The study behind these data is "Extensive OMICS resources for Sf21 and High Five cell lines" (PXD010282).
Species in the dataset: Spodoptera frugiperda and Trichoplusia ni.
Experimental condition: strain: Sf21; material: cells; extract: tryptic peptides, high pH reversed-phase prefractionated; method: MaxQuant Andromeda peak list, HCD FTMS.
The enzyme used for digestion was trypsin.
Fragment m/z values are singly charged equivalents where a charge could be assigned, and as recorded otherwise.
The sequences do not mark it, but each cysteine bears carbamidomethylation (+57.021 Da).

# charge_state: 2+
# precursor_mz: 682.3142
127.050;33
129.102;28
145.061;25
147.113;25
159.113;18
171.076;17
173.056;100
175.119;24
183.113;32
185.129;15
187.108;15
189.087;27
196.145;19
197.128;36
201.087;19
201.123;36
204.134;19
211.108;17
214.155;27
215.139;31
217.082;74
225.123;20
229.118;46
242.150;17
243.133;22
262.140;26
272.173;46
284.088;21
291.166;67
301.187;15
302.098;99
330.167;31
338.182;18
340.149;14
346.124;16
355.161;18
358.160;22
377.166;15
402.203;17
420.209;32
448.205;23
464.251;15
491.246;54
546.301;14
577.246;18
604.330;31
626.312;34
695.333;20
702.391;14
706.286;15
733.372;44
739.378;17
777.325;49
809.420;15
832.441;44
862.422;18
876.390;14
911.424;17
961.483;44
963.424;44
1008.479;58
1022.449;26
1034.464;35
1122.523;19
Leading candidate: TDIASVAEEAN[Deamidated]DK (secure, 99%)
Elemental formula: C55H90N14O26 | Monoisotopic mass: 1362.6151 Da | Error: -0.9 ppm | Explained intensity: 28% | Backbone bonds with an ion: 11 of 12 | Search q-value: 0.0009
Ions assigned: y1-H2O 129.102, y1 147.113, a2 189.087, b2 217.082, y2 262.140, internal-AN[Deamidated]D 302.098, b3 330.167, y3 377.166, y4 448.205, y5 577.246, y6 706.286, y7 777.325, y8 876.390, y9 963.424, y10 1034.464